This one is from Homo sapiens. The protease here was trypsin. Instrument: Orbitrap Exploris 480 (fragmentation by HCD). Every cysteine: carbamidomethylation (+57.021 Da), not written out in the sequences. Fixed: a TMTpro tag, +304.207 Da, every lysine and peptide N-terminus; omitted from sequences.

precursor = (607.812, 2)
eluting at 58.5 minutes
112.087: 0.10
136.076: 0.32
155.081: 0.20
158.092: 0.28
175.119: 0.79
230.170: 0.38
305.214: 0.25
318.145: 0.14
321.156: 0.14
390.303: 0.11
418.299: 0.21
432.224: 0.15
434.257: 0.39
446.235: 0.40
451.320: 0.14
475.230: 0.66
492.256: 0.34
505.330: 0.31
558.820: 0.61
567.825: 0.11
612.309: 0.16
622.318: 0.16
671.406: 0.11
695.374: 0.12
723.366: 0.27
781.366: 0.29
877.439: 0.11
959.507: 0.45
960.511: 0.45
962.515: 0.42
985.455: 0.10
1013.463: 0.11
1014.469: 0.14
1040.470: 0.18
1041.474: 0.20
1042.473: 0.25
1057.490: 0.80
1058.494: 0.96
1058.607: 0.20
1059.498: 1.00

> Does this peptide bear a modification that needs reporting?
No, there is none to report.

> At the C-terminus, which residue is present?
The residue is arginine (R).

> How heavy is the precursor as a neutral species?
Evaluating 2 × (m/z − 1.00728) gives 1213.609 Da.

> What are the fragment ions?
175.119 → y1
492.256 → y4
781.366 → y7
434.257 → b1
622.318 → b3
723.366 → b4
877.439 → b6
158.092 → y1-17
321.156 → y2-17
475.230 → y4-17
695.374 → a4
318.145 → PGY internal
112.087 → immonium R-17
136.076 → immonium Y
305.214 → intact tag

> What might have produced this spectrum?
EMGTPGYR, very high